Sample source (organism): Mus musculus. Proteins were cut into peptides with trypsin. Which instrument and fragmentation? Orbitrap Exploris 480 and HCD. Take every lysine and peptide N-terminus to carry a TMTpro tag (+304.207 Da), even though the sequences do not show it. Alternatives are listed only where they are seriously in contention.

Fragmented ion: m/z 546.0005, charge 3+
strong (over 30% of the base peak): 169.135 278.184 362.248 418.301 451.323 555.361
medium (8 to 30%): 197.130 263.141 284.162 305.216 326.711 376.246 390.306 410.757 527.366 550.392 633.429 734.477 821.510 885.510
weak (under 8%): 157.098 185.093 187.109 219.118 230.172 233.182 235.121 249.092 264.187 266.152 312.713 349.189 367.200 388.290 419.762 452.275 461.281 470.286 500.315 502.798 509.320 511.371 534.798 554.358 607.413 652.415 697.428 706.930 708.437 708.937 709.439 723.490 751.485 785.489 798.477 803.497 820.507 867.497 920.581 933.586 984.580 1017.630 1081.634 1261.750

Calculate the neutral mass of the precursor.
A neutral mass of 1634.980 Da follows from (m/z − 1.00728) × 3.

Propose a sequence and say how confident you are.
IHPVSTM(+15.99)VK
Conf.: almost certain

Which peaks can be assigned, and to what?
{"y1": 451.32, "y2": 550.39, "y3": 697.43, "y4": 798.48, "y5": 885.51, "y6": 984.58, "y7": 1081.63, "b1": 418.30, "b2": 555.36, "b2++": 278.18, "b3": 652.42, "b3++": 326.71, "b4": 751.49, "b4++": 376.25, "b5++": 419.76, "b6++": 470.29, "y3-CH4SO": 633.43, "y4-CH4SO": 734.48, "y5-CH4SO": 821.51, "y5-H2O": 867.50, "y6-CH4SO": 920.58, "y7-CH4SO": 1017.63, "b5-H2O": 820.51, "b5-H2O++": 410.76, "b6-H2O++": 461.28, "b7-H2O++": 534.80, "a1": 390.31, "a2": 527.37, "a4": 723.49, "internal-PV-CO": 169.14, "internal-VS": 187.11, "internal-PV": 197.13, "internal-HP": 235.12, "internal-TM(+15.99)": 249.09, "internal-PVS-H2O": 266.15, "internal-PVS": 284.16, "intact tag": 305.22}

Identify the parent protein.
L-lactate dehydrogenase B chain (Ldhb, P16125), residues 271 to 279.

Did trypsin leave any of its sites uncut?
Zero missed sites.